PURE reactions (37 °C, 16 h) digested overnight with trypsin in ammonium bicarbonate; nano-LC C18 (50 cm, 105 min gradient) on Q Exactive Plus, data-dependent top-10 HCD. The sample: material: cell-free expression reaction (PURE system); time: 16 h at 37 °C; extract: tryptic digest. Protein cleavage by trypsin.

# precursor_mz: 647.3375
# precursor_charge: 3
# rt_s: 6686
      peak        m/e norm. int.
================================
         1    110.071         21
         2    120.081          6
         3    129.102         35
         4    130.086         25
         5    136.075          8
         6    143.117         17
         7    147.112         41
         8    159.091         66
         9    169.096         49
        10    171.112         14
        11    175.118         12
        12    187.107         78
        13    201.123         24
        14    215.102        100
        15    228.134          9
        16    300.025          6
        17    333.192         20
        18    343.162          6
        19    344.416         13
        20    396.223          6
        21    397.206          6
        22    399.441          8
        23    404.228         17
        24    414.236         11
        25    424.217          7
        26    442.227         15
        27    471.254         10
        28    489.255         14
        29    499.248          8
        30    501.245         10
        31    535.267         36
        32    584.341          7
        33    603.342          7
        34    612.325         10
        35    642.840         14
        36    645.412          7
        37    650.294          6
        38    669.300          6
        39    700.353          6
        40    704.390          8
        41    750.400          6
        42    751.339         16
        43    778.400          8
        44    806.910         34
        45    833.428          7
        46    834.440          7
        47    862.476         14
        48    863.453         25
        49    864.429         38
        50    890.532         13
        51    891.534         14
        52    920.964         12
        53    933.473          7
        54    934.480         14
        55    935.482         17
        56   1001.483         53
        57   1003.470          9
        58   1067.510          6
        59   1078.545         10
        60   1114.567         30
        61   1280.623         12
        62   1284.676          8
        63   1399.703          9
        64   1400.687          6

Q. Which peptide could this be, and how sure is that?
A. {"VDLGGVDGLLHITDMAWK": "99%"}

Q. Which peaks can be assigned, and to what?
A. 110.071: imm(H), 129.102: y1-H2O, 130.086: y1-NH3, 143.117: internal LG-CO, 147.112: y1, 159.091: imm(W), 171.112: internal LG, 187.107: a2, 215.102: b2, 228.134: internal LGG, 333.192: y2, 343.162: internal DLGG, 404.228: y3, 414.236: a5, 424.217: b5-H2O, 442.227: b5, 501.245: y8++, 535.267: y4, 642.840: y11++, 650.294: y5, 700.353: y12++, 751.339: y6, 778.400: y14++, 806.910: y15++, 863.453: y16++, 864.429: y7, 920.964: y17++, 1001.483: y8, 1114.567: y9, 1284.676: y11, 1399.703: y12

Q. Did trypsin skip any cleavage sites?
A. No.